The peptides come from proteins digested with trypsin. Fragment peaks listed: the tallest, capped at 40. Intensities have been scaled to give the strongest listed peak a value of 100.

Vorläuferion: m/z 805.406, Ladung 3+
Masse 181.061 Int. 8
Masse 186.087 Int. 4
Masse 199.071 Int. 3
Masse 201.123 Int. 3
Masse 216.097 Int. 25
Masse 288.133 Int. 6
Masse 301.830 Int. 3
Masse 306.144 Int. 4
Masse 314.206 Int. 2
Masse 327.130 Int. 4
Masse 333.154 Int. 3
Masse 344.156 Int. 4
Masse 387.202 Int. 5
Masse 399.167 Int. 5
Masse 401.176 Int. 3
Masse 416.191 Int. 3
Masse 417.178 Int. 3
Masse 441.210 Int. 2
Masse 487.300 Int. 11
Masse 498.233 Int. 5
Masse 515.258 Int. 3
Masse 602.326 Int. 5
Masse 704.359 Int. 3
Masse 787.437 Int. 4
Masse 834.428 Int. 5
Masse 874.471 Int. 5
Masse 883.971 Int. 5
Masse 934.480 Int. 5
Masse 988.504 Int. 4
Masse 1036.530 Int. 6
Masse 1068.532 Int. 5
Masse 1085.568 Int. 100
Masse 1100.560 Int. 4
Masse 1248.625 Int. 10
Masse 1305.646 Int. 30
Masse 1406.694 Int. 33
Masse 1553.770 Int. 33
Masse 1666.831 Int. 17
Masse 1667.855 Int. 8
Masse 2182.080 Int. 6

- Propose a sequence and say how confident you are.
  1. SQQGFTVLFTGYPNSGKDQIAR (secure, 99%)

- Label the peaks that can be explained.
  186.09 internal QG
199.07 b2-NH3
201.12 internal TV
216.10 b2
288.13 internal GFT-H2O
306.14 internal GFT
314.21 internal TVL
327.13 b3-NH3
333.15 internal QGF
344.16 b3
401.18 b4
487.30 y4
602.33 y5
787.44 y7
874.47 y8
988.50 y9
1068.53 y10-NH3
1085.57 y10
1248.63 y11
1305.65 y12
1406.69 y13
1553.77 y14
1666.83 y15
2182.08 y20-NH3

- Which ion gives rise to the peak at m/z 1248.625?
  The ion observed at m/z 1248.625 is y11. It represents the last 11 residues (YPNSGKDQIAR), charge 1+.